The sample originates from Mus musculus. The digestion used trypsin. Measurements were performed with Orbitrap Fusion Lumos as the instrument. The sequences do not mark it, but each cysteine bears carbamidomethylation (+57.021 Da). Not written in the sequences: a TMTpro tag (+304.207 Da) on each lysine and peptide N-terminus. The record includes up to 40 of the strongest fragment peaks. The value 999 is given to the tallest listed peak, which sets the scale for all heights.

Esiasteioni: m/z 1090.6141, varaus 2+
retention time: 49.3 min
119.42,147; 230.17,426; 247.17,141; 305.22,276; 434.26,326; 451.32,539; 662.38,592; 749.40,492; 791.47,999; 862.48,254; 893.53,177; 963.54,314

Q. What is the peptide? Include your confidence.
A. ELDSITPDITPGWK
Est. probability: 0.99

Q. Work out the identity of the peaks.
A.
| m/z | ion |
|---|---|
| 791.47 | y4 |
| 662.38 | b3 |
| 451.32 | y1 |
| 749.40 | b4 |
| 434.26 | b1 |
| 963.54 | b6 |
| 305.22 | cleaved tag |
| 862.48 | b5 |

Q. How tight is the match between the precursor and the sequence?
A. Calculated m/z 1090.6084 implies an error of +5.3 ppm.

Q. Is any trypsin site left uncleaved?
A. It has none.